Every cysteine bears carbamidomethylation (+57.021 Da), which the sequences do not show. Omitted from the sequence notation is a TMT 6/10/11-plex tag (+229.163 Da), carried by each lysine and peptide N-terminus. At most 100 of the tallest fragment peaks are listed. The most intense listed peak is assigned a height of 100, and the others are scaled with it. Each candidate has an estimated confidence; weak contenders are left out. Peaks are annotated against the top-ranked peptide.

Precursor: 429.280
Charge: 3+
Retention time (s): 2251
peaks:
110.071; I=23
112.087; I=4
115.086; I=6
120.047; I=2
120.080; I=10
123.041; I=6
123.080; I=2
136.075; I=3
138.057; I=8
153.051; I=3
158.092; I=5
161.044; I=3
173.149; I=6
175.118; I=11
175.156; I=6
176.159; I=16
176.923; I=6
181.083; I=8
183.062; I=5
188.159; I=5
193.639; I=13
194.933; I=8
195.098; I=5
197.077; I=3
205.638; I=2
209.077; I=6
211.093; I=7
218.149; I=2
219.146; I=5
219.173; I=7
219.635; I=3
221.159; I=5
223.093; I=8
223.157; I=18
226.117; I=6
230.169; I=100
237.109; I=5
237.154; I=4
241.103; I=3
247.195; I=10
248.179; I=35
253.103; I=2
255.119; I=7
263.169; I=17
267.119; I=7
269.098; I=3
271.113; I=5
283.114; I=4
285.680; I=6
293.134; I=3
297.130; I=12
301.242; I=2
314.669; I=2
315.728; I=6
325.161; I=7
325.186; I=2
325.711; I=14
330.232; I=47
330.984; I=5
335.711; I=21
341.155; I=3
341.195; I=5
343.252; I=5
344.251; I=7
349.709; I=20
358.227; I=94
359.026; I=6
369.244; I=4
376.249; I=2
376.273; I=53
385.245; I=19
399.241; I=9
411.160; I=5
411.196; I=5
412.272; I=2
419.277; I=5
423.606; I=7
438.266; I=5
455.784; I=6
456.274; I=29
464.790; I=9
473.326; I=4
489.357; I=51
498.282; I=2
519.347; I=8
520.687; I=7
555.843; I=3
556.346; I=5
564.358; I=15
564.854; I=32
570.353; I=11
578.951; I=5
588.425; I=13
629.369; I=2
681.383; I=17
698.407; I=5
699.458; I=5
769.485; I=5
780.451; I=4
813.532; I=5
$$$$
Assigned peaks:
imm R-NH3	112.087
b1++	193.639
whole tag	230.169
b2++	237.154
b3++	285.680
internal PQV	325.186
b4-NH3++	341.195
b4++	349.709
y1+	376.273
b5++	399.241
p-NH3+++	423.606
internal PQVL	438.266
b6++	455.784
b2-NH3+	456.274
y2+	489.357
b3+	570.353
y3+	588.425
b4-NH3+	681.383
b4+	698.407
y4-NH3+	699.458
b5-NH3+	780.451
y5+	813.532
Proposed sequence: RSPQVLK
Estimated probability: 0.99
Formula: C52[13C]8H106N14[15N]2O14 | Theoretical neutral mass: 1284.8284 Da | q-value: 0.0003 | From protein: Peptidyl-tRNA hydrolase 2, mitochondrial (Ptrh2, Q8R2Y8) | Organism: Mus musculus | Measured neutral mass: 1284.818 Da

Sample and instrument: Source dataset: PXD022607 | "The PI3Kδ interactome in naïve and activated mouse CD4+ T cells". Species of origin: Mus musculus. Sample details: material: CD4+ T cell blasts; extract: streptavidin affinity purification; mixed: p110δ-AviTag vs control pull-down, unstimulated vs TCR-stimulated. Protein cleavage by trypsin. Acquisition details: instrument Q Exactive Plus, fragmentation HCD.